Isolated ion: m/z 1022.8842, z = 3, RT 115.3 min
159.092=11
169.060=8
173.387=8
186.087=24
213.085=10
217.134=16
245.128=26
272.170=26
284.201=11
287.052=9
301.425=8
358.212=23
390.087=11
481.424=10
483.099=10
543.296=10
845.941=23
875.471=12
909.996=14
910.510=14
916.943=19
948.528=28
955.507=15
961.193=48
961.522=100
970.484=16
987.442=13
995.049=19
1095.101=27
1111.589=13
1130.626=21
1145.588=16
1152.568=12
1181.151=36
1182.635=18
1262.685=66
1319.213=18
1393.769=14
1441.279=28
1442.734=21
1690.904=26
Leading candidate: GQPFIYTATVAVKPEVTLGEYKGLEVEK
Est. probability: 0.90
PTMs: none
Theoretical neutral mass: 3065.6325 Da
Precursor error: -0.6 ppm
Matched intensity: 57%
Bond coverage: 9 of 27
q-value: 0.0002
From protein: Trigger factor (tig, C0D191)
Position in protein: 101-128
Observed mass: 3065.631 Da
Residues the ladder does not order: G1-Q2, P3-F4, T9-V10, A11-V12, P14-K28
Peak assignments:
* 961.522 = y26+++ M+1
* 1262.685 = y23++
* 961.193 = y26+++
* 1181.151 = y22++
* 1441.279 = y26++
* 1095.101 = y20++
* 1690.904 = y15
* 186.087 = b2
* 358.212 = int. PFI
* 845.941 = y15++
* 1130.626 = y21++
* 995.049 = y18++
* 1319.213 = y24++
* 909.996 = y16++
* 543.296 = b5
* 169.060 = b2-NH3

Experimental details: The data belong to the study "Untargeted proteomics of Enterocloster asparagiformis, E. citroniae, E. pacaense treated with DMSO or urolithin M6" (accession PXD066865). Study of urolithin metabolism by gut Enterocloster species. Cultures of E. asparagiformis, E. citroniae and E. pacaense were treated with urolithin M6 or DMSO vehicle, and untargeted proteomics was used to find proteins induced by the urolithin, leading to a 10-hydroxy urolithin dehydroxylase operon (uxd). Conditions of this sample: material: cell lysate; treatment: vehicle (DMSO); time: 4 h. Proteins were proteolysed with trypsin. The data come from Orbitrap Fusion.